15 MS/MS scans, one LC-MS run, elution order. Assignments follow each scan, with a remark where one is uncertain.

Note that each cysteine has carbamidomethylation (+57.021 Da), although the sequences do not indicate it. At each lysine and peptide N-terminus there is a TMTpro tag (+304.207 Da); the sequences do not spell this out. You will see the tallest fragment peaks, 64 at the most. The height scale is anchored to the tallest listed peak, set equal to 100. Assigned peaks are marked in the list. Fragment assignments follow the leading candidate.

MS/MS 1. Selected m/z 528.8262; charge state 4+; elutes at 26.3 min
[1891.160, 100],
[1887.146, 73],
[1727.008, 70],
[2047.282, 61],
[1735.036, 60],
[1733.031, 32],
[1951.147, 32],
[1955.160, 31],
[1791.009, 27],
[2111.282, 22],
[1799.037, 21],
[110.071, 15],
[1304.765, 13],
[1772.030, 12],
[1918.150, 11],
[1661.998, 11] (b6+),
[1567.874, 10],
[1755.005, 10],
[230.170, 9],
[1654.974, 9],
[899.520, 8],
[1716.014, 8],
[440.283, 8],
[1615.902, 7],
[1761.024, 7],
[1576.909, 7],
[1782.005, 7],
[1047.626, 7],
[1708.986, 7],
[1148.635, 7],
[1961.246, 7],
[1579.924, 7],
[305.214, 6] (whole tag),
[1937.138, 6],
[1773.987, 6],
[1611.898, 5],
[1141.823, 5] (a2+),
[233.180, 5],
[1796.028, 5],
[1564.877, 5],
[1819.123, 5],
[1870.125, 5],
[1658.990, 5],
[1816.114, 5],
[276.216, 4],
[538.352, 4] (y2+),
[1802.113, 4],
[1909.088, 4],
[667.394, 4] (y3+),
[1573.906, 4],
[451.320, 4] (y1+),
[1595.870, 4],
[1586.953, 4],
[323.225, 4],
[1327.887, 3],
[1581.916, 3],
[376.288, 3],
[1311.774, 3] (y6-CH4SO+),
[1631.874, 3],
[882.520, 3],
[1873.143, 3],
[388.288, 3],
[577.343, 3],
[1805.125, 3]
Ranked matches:
1) KKM[+15.9949]EESK 35%
2) none of these 65%

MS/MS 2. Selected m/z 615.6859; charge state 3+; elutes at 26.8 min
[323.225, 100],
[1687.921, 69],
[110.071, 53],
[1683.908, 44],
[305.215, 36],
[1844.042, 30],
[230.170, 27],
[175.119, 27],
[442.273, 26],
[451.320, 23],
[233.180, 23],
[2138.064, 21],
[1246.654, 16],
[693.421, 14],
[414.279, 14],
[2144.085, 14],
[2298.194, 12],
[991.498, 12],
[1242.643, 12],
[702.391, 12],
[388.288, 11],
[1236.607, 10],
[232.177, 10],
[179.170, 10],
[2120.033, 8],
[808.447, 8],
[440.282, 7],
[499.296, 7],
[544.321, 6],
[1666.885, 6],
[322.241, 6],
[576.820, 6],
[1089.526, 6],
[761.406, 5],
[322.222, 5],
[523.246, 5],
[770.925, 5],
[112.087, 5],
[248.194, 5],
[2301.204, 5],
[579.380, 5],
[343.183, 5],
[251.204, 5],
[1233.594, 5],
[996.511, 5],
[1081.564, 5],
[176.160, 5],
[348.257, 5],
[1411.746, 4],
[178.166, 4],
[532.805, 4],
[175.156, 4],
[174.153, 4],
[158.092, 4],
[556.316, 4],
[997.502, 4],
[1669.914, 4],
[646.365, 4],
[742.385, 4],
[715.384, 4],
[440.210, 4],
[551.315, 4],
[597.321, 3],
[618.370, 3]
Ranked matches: none found

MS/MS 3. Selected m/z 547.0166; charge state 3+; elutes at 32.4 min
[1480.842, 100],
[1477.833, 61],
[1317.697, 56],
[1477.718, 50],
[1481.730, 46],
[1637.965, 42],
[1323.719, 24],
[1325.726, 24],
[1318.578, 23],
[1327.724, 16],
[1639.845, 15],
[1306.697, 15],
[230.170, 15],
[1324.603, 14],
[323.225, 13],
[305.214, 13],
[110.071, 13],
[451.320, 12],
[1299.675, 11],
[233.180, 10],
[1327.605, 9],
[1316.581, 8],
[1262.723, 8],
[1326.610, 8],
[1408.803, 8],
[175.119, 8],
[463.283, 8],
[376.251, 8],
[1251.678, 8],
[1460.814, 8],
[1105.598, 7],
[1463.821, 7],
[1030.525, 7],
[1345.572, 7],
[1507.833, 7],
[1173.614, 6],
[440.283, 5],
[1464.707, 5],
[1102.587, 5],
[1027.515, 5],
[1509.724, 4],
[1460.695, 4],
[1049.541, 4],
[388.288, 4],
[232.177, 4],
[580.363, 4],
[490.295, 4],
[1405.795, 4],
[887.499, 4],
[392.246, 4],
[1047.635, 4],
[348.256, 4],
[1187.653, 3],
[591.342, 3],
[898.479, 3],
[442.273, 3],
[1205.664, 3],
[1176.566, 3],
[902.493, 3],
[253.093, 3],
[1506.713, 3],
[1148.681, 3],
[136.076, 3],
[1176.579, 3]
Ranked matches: unassigned

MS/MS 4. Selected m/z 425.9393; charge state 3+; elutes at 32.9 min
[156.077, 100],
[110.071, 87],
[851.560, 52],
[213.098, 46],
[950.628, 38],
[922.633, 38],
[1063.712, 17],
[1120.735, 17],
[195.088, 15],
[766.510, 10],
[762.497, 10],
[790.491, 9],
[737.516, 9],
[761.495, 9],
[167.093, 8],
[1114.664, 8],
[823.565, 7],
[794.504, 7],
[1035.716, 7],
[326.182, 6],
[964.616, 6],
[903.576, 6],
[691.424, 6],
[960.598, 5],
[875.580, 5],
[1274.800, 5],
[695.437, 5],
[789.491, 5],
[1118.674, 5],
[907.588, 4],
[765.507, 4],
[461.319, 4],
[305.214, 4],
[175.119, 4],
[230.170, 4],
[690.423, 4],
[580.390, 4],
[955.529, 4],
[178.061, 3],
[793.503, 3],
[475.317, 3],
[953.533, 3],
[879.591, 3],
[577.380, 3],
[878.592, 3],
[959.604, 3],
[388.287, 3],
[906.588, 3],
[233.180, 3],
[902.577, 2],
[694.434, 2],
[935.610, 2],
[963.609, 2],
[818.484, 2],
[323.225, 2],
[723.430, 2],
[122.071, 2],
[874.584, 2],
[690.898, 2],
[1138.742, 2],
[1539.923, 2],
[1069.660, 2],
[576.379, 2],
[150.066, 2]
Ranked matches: unidentified

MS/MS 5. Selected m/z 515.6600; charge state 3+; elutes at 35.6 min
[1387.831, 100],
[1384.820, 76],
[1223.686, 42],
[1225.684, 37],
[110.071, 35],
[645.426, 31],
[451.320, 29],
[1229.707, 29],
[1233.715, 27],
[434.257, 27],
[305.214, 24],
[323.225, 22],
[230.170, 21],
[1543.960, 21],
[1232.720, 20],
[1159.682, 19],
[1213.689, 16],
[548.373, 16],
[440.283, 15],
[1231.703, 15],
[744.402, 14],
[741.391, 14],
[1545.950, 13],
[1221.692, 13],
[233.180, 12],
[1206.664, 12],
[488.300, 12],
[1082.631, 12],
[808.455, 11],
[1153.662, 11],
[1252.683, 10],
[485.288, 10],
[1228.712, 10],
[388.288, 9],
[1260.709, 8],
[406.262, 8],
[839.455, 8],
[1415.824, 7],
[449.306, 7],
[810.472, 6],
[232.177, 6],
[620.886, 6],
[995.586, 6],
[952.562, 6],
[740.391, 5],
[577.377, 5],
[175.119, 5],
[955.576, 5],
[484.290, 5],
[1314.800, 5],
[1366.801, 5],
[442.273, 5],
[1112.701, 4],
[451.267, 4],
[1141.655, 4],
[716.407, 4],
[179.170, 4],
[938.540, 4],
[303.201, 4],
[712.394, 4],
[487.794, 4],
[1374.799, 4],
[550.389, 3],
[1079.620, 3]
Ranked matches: no reliable match

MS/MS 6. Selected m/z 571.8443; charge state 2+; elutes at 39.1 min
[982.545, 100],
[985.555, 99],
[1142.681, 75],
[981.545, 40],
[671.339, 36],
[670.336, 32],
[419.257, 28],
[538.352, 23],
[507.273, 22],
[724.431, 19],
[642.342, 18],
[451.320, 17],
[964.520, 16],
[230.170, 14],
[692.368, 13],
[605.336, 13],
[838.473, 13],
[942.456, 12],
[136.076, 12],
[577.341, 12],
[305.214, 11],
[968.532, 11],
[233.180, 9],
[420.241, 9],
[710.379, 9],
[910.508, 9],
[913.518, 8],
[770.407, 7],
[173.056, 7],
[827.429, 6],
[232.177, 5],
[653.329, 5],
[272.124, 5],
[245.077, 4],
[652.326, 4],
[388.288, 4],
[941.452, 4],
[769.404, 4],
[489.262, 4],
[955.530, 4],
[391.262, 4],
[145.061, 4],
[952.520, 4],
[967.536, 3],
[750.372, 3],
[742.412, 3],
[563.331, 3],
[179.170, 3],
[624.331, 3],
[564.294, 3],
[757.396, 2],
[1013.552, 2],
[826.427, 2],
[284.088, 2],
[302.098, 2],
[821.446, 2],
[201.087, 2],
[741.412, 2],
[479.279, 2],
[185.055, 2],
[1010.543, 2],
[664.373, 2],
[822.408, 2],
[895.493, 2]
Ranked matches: unassigned

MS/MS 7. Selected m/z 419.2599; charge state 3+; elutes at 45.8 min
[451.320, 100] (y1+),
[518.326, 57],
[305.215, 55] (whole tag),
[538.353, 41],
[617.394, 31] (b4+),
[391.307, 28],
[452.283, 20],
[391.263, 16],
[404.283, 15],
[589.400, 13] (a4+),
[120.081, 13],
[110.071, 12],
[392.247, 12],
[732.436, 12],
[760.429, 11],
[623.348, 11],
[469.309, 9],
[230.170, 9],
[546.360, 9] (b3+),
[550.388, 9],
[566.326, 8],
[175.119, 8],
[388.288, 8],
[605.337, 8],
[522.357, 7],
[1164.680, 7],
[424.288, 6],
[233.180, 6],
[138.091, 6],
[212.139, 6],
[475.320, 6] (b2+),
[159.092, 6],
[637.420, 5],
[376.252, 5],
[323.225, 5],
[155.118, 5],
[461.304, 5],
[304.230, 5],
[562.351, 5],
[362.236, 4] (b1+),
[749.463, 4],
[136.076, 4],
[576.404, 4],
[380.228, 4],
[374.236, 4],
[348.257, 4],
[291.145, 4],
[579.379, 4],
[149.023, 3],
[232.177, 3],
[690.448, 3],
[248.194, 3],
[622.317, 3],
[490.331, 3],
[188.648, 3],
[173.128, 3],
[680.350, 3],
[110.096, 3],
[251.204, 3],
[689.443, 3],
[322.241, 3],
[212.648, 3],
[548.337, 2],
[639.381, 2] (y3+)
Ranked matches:
1) GIAAGMK 50%
2) none of these 50%

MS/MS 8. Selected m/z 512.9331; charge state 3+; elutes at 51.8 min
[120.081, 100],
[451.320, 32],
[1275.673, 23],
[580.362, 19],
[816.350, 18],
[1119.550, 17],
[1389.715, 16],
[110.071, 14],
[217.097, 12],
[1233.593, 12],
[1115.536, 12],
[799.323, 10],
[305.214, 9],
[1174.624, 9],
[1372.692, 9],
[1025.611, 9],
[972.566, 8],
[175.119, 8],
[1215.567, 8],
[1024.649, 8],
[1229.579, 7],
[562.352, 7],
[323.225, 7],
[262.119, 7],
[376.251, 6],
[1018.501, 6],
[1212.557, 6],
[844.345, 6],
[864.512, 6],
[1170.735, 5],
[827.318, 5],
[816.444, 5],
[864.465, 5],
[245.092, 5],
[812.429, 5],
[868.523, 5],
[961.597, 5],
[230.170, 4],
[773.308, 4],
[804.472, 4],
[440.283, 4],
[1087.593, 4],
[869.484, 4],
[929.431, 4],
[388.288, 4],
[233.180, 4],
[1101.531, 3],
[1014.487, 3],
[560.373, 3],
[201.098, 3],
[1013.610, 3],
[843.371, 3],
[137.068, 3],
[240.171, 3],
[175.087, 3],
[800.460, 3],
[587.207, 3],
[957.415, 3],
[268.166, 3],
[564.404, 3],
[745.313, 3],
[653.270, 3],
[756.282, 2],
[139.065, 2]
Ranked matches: unidentified

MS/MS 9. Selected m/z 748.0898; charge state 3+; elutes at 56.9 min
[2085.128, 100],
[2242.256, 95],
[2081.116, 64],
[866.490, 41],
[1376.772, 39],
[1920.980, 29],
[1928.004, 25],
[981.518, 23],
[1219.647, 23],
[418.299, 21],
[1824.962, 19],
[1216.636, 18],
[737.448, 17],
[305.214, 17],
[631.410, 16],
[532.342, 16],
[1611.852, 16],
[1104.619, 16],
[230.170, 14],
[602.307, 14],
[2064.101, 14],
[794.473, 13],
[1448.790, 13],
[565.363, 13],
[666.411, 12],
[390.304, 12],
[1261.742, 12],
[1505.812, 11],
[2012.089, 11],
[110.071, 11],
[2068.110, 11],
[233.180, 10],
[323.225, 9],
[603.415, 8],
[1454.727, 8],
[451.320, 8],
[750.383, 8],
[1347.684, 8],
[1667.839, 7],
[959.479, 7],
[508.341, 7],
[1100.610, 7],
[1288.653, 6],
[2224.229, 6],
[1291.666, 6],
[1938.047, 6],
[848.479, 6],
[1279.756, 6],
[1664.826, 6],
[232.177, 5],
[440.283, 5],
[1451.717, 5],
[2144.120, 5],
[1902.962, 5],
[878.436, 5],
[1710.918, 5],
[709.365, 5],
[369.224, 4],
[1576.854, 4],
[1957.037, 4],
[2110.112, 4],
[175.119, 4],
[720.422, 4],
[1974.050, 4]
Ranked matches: not identified

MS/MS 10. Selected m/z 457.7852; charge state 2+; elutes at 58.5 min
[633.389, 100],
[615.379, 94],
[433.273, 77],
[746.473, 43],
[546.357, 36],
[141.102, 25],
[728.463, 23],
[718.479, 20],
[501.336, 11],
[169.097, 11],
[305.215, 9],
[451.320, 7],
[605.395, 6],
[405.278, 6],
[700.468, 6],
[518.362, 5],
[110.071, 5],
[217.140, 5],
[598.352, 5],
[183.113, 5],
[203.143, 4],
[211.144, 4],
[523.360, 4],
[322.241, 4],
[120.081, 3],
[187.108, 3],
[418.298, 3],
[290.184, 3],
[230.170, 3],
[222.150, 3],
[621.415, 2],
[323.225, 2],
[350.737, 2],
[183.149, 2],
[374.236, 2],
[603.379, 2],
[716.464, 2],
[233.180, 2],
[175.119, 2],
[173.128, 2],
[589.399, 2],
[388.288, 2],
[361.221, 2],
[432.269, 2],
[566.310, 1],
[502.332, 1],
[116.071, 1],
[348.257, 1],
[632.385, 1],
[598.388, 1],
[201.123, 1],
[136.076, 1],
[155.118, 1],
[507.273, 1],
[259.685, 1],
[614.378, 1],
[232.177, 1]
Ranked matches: not identified

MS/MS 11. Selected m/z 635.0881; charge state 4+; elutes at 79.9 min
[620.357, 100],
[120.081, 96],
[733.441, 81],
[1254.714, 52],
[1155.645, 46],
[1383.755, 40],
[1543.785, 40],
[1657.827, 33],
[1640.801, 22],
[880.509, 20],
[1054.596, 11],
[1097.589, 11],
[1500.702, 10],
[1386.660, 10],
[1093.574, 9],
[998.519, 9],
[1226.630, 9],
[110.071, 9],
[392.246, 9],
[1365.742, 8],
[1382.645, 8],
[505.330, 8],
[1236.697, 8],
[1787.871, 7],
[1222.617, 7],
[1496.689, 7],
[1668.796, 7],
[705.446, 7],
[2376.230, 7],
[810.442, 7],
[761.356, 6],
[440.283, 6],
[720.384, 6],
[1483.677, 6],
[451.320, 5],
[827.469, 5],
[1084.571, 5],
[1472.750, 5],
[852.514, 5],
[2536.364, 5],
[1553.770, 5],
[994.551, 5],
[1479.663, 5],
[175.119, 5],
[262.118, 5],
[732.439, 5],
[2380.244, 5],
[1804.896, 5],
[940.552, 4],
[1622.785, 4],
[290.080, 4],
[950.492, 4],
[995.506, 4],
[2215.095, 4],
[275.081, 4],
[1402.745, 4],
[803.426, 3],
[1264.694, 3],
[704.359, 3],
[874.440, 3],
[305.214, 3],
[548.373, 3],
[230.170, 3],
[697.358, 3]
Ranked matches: no reliable match

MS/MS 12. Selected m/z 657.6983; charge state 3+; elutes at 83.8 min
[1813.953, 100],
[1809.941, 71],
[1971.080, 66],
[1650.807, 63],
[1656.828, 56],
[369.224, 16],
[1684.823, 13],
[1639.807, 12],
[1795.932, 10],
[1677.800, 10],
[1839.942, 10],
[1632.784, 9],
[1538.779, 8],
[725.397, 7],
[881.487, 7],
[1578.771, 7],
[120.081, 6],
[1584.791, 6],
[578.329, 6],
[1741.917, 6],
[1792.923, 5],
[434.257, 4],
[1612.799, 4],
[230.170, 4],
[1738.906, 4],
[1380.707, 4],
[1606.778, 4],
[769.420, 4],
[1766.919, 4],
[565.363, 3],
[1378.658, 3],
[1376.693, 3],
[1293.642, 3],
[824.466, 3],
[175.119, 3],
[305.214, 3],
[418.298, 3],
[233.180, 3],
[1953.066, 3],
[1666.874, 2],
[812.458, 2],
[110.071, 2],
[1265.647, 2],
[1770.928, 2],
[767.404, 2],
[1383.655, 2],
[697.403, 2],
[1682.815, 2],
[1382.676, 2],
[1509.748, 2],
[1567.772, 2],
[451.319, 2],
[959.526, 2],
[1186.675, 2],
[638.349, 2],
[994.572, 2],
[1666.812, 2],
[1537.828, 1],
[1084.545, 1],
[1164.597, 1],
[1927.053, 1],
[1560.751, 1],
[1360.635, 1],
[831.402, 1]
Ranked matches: no confident match

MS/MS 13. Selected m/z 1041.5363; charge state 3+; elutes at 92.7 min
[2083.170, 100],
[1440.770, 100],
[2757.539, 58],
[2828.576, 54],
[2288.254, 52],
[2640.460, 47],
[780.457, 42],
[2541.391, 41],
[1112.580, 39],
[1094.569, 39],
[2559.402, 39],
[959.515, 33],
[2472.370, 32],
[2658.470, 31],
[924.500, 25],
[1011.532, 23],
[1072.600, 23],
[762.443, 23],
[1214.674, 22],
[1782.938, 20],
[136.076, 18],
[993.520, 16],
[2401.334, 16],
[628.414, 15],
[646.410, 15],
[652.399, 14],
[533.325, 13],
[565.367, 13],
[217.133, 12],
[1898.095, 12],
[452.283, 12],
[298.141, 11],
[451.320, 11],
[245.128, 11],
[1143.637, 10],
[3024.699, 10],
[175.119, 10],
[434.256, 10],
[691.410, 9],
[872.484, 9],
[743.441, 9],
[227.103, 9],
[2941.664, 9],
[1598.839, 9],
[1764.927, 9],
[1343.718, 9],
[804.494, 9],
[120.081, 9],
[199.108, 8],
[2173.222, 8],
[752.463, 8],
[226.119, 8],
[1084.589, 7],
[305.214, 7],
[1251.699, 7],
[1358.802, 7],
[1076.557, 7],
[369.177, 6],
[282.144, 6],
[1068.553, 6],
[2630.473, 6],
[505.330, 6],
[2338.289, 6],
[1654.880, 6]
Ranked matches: not identified

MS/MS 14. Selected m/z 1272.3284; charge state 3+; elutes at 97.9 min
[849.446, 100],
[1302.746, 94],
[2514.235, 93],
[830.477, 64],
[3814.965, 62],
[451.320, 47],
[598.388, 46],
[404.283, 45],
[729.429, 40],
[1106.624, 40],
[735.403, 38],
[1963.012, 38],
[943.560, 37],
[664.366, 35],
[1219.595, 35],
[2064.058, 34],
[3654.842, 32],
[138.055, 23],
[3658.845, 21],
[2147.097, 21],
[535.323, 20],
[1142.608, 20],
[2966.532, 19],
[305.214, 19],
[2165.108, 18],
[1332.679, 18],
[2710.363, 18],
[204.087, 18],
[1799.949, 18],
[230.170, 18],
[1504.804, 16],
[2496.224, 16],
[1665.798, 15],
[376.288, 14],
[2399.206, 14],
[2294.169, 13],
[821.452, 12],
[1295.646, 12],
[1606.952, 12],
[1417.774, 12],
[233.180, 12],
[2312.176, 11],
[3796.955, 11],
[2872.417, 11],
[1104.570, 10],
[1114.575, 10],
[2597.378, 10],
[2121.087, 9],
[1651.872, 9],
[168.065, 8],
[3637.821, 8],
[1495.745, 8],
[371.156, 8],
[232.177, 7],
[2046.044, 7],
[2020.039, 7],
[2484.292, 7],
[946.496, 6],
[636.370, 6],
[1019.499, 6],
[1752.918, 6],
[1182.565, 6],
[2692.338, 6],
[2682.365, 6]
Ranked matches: no reliable match

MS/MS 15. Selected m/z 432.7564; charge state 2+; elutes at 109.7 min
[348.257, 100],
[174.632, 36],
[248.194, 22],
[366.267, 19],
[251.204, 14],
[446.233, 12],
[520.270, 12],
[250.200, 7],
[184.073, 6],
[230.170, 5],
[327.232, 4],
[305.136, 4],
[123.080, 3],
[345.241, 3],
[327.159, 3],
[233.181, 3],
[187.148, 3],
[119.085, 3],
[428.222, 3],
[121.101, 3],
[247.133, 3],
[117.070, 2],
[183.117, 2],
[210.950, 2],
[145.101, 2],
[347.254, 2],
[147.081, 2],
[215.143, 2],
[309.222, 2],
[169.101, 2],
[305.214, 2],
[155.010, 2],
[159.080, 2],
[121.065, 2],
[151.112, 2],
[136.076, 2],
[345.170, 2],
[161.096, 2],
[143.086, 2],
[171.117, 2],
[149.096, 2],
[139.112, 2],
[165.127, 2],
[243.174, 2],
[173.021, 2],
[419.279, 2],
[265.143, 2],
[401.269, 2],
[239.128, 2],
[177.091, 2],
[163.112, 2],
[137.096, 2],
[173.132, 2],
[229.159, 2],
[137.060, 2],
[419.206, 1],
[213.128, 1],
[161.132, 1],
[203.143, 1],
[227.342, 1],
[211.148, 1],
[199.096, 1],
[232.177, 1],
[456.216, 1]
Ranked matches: no confident match

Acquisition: The sample was obtained from Rattus norvegicus. Conditions of this sample: material: hippocampus; time: aged (70 weeks old at start); tmt mix: ethanol gavage and water gavage rats; fraction: 14. The proteins had been digested by trypsin. Spectrometer: Q Exactive HF.